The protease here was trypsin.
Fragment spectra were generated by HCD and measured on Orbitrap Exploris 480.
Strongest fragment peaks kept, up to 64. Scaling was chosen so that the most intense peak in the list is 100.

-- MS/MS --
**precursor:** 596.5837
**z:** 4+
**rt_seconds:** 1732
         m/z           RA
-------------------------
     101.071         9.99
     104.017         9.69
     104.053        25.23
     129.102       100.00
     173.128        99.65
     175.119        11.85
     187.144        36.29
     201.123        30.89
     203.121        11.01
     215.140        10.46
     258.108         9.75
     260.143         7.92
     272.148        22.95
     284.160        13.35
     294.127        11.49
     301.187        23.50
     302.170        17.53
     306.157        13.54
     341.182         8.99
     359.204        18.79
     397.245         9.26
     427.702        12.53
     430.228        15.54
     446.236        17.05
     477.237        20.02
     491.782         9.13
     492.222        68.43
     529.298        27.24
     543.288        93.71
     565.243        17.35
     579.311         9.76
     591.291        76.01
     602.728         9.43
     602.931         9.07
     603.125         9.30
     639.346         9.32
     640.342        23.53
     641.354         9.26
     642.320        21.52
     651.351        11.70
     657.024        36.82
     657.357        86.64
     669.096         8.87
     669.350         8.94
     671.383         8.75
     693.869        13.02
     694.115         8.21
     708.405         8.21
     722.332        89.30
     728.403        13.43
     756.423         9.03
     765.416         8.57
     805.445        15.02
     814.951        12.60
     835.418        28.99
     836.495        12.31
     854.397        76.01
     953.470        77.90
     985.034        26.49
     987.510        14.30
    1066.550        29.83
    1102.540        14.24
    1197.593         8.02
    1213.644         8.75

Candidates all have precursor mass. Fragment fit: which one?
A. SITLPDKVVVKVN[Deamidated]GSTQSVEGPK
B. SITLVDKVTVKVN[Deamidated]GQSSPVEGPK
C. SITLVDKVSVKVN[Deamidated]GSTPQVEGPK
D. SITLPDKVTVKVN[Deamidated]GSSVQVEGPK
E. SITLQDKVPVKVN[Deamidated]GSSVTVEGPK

The answer is D. Matched ions (b and y): 10 for A, 8 for B, 9 for C, 14 for D and 9 for E.

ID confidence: 0.98
Peaks accounted for: 101.071: Q immonium; 129.102: y1-H2O; 173.128: a2; 201.123: b2; 284.160: b3-H2O; 301.187: y3; 302.170: b3; 341.182: int. PDK; 397.245: b4-H2O; 430.228: y4; 529.298: y5; 639.346: y6-H2O; 657.024: y19³⁺; 657.357: y6; 728.403: y21³⁺; 756.423: y7; 765.416: y15²⁺; 805.445: b16-H2O²⁺; 814.951: y16²⁺; 836.495: b8-H2O; 985.034: y19²⁺; 987.510: y10; 1102.540: y11